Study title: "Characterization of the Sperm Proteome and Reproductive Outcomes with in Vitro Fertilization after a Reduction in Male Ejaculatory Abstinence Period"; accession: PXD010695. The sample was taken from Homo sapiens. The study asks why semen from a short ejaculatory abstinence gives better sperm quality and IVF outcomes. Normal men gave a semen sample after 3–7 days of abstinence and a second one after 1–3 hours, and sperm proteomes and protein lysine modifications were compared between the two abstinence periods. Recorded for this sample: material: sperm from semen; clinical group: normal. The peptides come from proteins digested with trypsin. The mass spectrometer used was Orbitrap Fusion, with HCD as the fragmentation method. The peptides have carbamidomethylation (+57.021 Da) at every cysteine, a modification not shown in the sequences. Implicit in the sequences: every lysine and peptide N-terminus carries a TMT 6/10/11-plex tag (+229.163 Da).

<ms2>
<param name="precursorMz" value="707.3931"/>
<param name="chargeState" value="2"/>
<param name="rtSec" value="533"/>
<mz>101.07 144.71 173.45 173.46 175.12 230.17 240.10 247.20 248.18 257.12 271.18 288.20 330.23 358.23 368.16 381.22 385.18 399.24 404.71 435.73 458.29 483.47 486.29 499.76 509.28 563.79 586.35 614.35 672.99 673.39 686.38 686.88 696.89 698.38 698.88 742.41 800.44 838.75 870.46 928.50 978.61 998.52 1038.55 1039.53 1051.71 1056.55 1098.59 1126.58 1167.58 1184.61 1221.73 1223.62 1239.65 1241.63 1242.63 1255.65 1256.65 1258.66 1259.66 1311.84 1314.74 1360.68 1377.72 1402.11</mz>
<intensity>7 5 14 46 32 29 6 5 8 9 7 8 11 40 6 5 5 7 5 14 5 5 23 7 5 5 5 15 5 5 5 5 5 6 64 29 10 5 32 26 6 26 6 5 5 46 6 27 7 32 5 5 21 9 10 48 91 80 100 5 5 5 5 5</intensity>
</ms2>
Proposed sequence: QQQQQQQLR
Match probability: 0.99
Modifications: only the fixed ones; Monoisotopic mass: 1412.7687 Da; Error: +2.1 ppm; Share of listed intensity explained: 44%; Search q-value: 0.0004; Residues the ladder does not order: none
What each peak is: 175.12 [y1]; 288.20 [y2]; 800.44 [y6]; 928.50 [y7]; 1056.55 [y8]; 358.23 [b1]; 486.29 [b2]; 614.35 [b3]; 742.41 [b4]; 870.46 [b5]; 998.52 [b6]; 1126.58 [b7]; 271.18 [y2-NH3]; 399.24 [y3-NH3]; 1039.53 [y8-NH3]; 330.23 [a1]; 458.29 [a2]; 586.35 [a3]; 1098.59 [a7]; 698.38 [precursor-H2O²⁺]; 698.88 [precursor-NH3²⁺]; 257.12 [internal QQ]; 385.18 [internal QQQ]; 101.07 [Q immonium]; 230.17 [tag ion]